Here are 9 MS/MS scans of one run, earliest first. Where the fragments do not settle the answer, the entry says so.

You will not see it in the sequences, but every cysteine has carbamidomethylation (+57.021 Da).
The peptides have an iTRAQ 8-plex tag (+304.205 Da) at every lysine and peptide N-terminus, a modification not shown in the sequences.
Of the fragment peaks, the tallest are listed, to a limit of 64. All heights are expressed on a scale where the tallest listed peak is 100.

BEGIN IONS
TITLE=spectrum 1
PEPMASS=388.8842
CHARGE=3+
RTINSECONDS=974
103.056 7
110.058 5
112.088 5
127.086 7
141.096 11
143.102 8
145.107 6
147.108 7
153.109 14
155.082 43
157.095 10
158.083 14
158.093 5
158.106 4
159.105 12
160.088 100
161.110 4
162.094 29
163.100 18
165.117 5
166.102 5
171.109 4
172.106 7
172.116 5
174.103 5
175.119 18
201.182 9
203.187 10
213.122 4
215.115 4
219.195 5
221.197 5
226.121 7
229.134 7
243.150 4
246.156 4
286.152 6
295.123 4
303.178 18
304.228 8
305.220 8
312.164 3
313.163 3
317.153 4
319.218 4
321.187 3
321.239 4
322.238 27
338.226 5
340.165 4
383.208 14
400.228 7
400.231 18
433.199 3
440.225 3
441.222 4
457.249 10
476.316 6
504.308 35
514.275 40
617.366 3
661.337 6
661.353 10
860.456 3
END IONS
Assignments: none
Candidate peptides: none found

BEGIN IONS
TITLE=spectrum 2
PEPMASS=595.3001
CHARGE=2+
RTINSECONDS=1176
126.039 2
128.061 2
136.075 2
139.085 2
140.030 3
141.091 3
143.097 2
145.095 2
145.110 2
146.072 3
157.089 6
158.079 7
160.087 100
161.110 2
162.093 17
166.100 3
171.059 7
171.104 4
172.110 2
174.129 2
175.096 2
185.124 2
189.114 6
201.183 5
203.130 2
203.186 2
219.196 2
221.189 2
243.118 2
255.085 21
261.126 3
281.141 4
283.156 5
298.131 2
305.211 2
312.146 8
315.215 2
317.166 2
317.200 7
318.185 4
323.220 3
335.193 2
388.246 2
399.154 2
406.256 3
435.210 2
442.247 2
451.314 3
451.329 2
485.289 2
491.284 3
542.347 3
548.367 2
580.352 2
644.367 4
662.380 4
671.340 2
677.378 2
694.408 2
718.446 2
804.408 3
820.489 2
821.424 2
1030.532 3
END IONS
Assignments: none
Candidate peptides: no reliable match

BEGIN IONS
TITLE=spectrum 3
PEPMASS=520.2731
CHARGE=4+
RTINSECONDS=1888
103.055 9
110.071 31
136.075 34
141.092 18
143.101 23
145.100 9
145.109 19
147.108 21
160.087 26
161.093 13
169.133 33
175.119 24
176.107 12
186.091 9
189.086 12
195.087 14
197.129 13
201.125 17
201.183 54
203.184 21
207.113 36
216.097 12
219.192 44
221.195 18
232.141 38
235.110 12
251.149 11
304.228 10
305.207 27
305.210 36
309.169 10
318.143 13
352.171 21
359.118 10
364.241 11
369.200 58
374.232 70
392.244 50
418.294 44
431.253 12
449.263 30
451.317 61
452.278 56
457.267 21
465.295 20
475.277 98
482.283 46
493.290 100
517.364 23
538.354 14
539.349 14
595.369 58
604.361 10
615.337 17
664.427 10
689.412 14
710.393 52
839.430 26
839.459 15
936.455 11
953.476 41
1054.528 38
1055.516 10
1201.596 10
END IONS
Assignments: 110.071 = H immonium, 161.093 = internal-TS-CO, 169.133 = internal-PV-CO, 175.119 = y1, 189.086 = internal-TS, 195.087 = internal-HG, 197.129 = internal-PV, 201.125 = internal-VT, 207.113 = internal-SF-CO, 216.097 = internal-TN, 232.141 = y2, 235.110 = internal-SF, 251.149 = internal-LH, 305.210 = cleaved tag, 352.171 = y3-NH3, 359.118 = internal-NED, 369.200 = y3, 392.244 = b1, 465.295 = a2, 475.277 = b2-H2O, 482.283 = y4, 493.290 = b2, 595.369 = y5, 689.412 = b4, 710.393 = y6, 839.430 = y7, 936.455 = y8-NH3, 953.476 = y8, 1054.528 = y9, 1201.596 = y10
Candidate peptides:
- STPVTSFTNEDLLHGR (confidence 99%)
Molecular formula: C83[13C]7H144N25[15N]O30; Monoisotopic mass: 2077.0747 Da; Precursor mass error: -5.5 ppm; Backbone bonds with an ion: 13 of 15

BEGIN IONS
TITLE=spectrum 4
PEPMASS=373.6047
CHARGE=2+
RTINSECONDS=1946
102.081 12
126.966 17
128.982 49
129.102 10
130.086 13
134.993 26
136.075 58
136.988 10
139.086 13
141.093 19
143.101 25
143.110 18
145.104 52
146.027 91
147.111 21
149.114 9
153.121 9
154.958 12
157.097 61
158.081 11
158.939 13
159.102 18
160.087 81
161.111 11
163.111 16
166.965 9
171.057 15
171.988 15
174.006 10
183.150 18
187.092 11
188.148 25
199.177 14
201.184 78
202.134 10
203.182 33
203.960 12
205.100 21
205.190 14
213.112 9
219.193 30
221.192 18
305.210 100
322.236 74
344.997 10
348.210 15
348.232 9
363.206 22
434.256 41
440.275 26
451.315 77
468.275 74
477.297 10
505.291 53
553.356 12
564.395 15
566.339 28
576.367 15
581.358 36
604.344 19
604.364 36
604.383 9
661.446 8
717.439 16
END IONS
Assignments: none
Candidate peptides: unassigned

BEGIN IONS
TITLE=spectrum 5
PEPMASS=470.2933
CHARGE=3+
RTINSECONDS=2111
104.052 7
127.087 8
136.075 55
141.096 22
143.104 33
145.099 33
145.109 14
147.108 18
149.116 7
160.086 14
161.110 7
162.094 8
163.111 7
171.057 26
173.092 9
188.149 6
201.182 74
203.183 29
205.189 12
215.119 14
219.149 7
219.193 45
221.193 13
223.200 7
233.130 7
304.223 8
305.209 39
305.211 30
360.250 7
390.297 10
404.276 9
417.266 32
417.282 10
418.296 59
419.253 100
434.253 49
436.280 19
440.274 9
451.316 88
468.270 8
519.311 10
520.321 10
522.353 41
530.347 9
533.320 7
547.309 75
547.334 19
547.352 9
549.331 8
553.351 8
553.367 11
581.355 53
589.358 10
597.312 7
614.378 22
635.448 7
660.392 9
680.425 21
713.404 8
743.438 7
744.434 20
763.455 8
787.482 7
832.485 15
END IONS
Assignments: none
Candidate peptides: no confident match

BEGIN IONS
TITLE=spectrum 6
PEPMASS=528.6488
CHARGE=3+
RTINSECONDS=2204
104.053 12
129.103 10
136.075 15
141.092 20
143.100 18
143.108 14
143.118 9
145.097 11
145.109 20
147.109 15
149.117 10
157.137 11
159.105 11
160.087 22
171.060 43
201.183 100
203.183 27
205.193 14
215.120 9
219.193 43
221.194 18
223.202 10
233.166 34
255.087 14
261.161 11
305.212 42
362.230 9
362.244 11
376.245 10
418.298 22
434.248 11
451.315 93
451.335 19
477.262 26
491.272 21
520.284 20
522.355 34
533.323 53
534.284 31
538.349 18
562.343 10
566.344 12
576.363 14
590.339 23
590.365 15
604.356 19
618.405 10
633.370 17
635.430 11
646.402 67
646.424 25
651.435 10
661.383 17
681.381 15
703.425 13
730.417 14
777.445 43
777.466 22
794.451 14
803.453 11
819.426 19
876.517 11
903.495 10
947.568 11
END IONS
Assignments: none
Candidate peptides: none found

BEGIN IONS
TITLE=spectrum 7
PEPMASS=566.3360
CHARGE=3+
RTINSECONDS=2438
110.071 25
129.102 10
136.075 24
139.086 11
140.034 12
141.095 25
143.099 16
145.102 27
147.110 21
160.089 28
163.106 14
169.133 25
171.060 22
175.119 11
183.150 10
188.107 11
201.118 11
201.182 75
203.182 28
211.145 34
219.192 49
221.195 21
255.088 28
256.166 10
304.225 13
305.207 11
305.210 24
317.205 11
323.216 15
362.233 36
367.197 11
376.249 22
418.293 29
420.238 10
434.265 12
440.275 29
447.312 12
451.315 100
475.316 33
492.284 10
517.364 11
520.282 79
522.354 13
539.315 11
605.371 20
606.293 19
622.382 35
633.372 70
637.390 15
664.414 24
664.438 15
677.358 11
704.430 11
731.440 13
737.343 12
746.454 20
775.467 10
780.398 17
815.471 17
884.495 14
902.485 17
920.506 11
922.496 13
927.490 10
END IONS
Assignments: none
Candidate peptides: not identified

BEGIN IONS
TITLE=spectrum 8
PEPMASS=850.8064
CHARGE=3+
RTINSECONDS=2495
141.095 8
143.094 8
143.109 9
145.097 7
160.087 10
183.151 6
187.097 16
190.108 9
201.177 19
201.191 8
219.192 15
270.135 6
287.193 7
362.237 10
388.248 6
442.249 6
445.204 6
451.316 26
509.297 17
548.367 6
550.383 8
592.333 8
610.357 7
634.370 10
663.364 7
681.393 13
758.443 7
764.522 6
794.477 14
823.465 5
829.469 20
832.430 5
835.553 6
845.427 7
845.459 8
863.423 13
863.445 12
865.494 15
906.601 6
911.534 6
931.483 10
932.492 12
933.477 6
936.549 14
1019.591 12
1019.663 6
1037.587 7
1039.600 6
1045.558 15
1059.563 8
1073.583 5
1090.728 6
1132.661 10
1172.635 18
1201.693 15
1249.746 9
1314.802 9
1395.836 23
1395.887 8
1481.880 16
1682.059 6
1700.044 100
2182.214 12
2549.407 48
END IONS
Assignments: none
Candidate peptides: unknown

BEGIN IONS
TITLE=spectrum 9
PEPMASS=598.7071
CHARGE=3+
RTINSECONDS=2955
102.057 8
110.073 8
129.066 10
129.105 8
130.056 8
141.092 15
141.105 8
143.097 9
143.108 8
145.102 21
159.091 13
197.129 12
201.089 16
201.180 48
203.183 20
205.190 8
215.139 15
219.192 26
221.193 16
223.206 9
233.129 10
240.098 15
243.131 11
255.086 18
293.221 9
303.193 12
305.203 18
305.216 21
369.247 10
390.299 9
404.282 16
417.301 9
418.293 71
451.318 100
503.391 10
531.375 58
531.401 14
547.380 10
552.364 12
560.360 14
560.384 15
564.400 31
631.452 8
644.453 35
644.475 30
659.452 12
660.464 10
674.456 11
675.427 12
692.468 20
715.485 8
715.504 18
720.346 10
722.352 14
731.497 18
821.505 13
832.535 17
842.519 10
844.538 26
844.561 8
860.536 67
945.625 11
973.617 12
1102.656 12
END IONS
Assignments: none
Candidate peptides: none found

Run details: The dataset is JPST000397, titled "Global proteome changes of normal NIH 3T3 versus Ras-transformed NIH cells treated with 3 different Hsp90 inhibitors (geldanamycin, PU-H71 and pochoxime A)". Species: Mus musculus. Cell pellets after 24 h inhibitor or DMSO treatment; tryptic digestion, iTRAQ 8-plex labelling, peptide fractionation, LC-MS/MS on TripleTOF 5600, quantification with ProteinPilot. Sample conditions: material: cultured fibroblast cells; time: 24 h treatment; medium: DMEM with 10% fetal bovine serum; mixed in run: normal NIH-3T3 and Ras-transformed NIH-3T3 cells treated with vehicle (DMSO), geldanamycin, PU-H71 or pochoxime A. The proteins underwent trypsin digestion. Instrument of acquisition: TripleTOF 5600.